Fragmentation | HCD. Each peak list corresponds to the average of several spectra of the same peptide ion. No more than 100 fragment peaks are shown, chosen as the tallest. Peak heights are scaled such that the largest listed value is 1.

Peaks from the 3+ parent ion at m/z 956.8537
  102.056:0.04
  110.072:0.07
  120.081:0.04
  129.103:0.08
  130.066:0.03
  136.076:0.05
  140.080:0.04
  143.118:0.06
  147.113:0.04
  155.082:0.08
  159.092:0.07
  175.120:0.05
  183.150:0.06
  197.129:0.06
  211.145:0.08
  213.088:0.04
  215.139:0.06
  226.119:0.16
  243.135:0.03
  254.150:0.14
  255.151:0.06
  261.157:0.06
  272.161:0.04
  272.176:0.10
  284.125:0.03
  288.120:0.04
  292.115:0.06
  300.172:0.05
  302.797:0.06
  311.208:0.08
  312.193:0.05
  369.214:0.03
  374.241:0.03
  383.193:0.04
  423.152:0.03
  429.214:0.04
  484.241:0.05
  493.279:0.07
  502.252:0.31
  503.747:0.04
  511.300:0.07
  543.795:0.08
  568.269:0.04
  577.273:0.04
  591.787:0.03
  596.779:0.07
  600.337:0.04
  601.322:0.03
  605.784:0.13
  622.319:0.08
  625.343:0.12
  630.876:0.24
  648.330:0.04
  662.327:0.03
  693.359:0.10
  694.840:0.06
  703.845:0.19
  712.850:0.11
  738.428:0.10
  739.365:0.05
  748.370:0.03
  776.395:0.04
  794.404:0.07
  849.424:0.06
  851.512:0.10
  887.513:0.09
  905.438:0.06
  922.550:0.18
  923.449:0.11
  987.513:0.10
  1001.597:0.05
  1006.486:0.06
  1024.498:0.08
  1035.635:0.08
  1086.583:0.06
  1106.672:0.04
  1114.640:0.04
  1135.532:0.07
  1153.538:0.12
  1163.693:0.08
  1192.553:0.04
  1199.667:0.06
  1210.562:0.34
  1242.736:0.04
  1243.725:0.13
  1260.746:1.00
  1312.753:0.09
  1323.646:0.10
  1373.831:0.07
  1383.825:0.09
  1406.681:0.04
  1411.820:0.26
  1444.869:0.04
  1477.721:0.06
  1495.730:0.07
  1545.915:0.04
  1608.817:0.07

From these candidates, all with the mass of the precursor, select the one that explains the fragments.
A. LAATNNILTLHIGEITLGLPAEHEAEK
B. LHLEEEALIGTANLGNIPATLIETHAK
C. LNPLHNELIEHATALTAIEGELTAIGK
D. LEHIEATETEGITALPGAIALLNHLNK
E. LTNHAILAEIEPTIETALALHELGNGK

It's D: LEHIEATETEGITALPGAIALLNHLNK. Count of matched b and y ions: 2 for A, 3 for B, 1 for C, 33 for D and 2 for E.

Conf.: 0.99
Assignments: 102.056 = E immonium | 110.072 = H immonium | 129.103 = y(1)-H2O | 147.113 = y(1) | 155.082 = internal-PG | 183.150 = internal-LP-CO | 211.145 = internal-LP | 215.139 = a(2) | 226.119 = internal-PGA | 243.135 = b(2) | 254.150 = internal-GIT-H2O | 255.151 = internal-GIT-H2O+i | 261.157 = y(2) | 272.161 = internal-GIT | 288.120 = internal-TEG | 374.241 = y(3) | 493.279 = b(4) | 503.747 = b(9)-H2O²⁺ | 511.300 = y(4) | 568.269 = b(10)-H2O²⁺ | 577.273 = b(10)²⁺ | 596.779 = b(11)-H2O²⁺ | 605.784 = b(11)²⁺ | 622.319 = b(5) | 625.343 = y(5) | 630.876 = y(12)²⁺ | 662.327 = b(12)²⁺ | 693.359 = b(6) | 703.845 = b(13)-H2O²⁺ | 712.850 = b(13)²⁺ | 738.428 = y(6) | 739.365 = b(14)-H2O²⁺ | 748.370 = b(14)²⁺ | 776.395 = b(7)-H2O | 794.404 = b(7) | 851.512 = y(7) | 905.438 = b(8)-H2O | 922.550 = y(8) | 923.449 = b(8) | 1006.486 = b(9)-H2O | 1024.498 = b(9) | 1035.635 = y(9) | 1106.672 = y(10) | 1135.532 = b(10)-H2O | 1153.538 = b(10) | 1163.693 = y(11) | 1192.553 = b(11)-H2O | 1210.562 = b(11) | 1243.725 = y(12)-NH3 | 1260.746 = y(12) | 1323.646 = b(12) | 1373.831 = y(13) | 1406.681 = b(13)-H2O | 1444.869 = y(14) | 1477.721 = b(14)-H2O | 1495.730 = b(14) | 1545.915 = y(15) | 1608.817 = b(15)